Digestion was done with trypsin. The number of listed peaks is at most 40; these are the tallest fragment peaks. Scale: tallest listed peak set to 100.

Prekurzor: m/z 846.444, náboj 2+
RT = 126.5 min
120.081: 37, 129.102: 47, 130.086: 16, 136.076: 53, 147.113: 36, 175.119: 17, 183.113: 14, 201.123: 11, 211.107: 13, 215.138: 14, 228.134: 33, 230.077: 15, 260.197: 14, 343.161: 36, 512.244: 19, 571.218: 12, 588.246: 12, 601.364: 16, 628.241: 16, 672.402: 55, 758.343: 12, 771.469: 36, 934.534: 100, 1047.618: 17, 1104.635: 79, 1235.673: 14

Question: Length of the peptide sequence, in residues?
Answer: The peptide is 15 residues long.

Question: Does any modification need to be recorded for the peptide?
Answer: None to report.

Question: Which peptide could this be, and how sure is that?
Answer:
  LNDNMGIYVANQVIK, very high, 99%

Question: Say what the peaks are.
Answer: y1-H2O = 129.102; y1-NH3 = 130.086; imm Y = 136.076; y1 = 147.113; b2-NH3 = 211.107; b2 = 228.134; int(ND) = 230.077; y2 = 260.197; b3 = 343.161; b5-NH3 = 571.218; b5 = 588.246; y5 = 601.364; b6-NH3 = 628.241; y6 = 672.402; b7 = 758.343; y7 = 771.469; y8 = 934.534; y9 = 1047.618; y10 = 1104.635; y11 = 1235.673